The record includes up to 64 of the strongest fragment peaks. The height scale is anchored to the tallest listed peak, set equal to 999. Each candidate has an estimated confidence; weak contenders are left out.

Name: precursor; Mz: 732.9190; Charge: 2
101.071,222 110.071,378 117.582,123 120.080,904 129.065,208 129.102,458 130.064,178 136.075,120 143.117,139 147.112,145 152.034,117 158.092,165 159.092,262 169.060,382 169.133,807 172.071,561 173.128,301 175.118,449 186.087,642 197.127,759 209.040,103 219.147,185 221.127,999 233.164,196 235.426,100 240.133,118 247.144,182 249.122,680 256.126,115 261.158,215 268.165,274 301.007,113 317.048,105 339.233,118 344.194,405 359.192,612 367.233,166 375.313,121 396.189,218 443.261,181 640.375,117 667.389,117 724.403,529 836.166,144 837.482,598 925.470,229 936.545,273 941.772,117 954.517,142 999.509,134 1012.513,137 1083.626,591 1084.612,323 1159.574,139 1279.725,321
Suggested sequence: GQPVFVLGHLLER
Estimated confidence: 0.99
Modified residues: none | Formula: C68H109N19O17 | Monoisotopic mass: 1463.8249 Da | Precursor mass error: -1.0 ppm | Bonds covered: 7 of 12 | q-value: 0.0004 | Source protein: Uncharacterized protein (NITMOv2_2093, A0A0K2GC31) | Residues: 31-43 | Neutral mass: 1463.823 Da | Order not shown by the fragments: G1-Q2, P3-V4, H9-E12
What each peak is: [(101.071, "Imm-Q"), (110.071, "Imm-H"), (120.080, "Imm-F"), (158.092, "a2+"), (169.060, "b2-NH3+"), (175.118, "y1+"), (186.087, "b2+"), (344.194, "PVF internal"), (443.261, "PVFV internal"), (640.375, "y11++"), (667.389, "y5+"), (724.403, "y6+"), (837.482, "y7+"), (936.545, "y8+"), (1083.626, "y9+"), (1279.725, "y11+")]

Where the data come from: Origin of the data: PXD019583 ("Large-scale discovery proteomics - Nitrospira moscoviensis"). Sampled organism(s): Nitrospira moscoviensis. Sample details: run type: fraction series; strain: M-1; genome: NZ_CP011801.1; material: cells; medium: NOB mineral salts medium with nitrite; setting: membrane bioreactor, steady state; extract: soluble protein fraction, high pH reversed-phase fractionated; fraction: high pH fraction 8. Protein cleavage by trypsin. Data acquired on Q Exactive.